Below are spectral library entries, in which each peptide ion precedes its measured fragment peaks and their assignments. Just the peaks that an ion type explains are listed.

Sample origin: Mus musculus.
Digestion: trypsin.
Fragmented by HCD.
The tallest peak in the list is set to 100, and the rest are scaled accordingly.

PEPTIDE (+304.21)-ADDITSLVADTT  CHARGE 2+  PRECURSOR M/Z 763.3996
```text
(1305.6842 9) [b10]
(1190.6554 13) [b9]
(1119.6204 28) [b8]
(1020.5519 43) [b7]
(1002.5410 34) [b7-18]
(992.5576 9) [a7]
(907.4681 58) [b6]
(889.4578 100) [b6-18]
(879.4735 3) [a6]
(820.4362 23) [b5]
(802.4255 16) [b5-18]
(719.3886 39) [b4]
(606.3049 64) [b3]
(491.2782 9) [b2]
(488.2353 4) [y5-18]
(389.1665 11) [y4-18]
(387.1866 4) [internal-VADT]
(376.2512 4) [b1]
(318.1295 15) [y3-18]
(300.1912 3) [internal-SLV]
(288.1184 10) [internal-ADT]
(286.1396 4) [internal-VAD]
(221.1129 9) [y2]
(217.0817 15) [internal-DT]
(213.1598 3) [internal-LV]
(203.1025 17) [y2-18]
(201.1234 4) [internal-SL]
(189.0869 4) [internal-TS]
(187.0711 3) [internal-AD]
(173.1282 3) [internal-SL-28]
(171.1126 2) [internal-VA]
(171.0763 7) [internal-TS-18]
(159.0764 3) [internal-AD-28]
(143.1177 3) [internal-VA-28]
(120.0654 3) [y1]
```
Reliability: near certain, 99%

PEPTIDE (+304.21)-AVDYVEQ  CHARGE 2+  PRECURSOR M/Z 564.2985
```text
(981.5200 31) [b6]
(953.5254 4) [a6]
(852.4773 48) [b5]
(824.4830 10) [a5]
(753.4080 100) [b4]
(725.4146 12) [a4]
(590.3454 68) [b3]
(475.3199 9) [b2]
(447.3250 1) [a2]
(376.2511 12) [b1]
(348.2563 2) [a1]
(305.2141 2) [tag ion]
(276.1188 7) [y2]
(259.0927 1) [y2-17]
(258.1082 43) [y2-18]
(229.1182 2) [internal-VE]
(147.0762 45) [y1]
(136.0755 26) [immonium Y]
```
Reliability: near certain, 99%

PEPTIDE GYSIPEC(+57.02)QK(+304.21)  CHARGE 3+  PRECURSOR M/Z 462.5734
```text
(965.5024 6) [y5]
(868.4509 12) [y4]
(850.4397 4) [y4-18]
(739.4084 39) [y3]
(722.3828 6) [y3-17]
(579.3779 29) [y2]
(562.3516 27) [y2-17]
(561.3665 4) [y2-18]
(515.1912 7) [internal-PEC(+57.02)Q]
(483.2559 61) [y5^2]
(474.7425 10) [y5-17^2]
(474.2509 9) [y5-18^2]
(451.3198 93) [y1]
(403.1978 10) [b4-18]
(387.1331 21) [internal-PEC(+57.02)]
(370.2081 14) [y3^2]
(361.6938 5) [y3-17^2]
(308.1239 28) [b3]
(305.2141 16) [tag ion]
(290.1134 40) [b3-18]
(289.0966 6) [internal-C(+57.02)Q]
(281.6791 6) [y2-17^2]
(227.1024 44) [internal-PE]
(221.0919 27) [b2]
(201.1233 5) [internal-SI]
(199.1076 32) [internal-PE-28]
(193.0970 100) [a2]
(173.1283 17) [internal-SI-28]
(136.0756 82) [immonium Y]
```
Reliability: near certain, 99%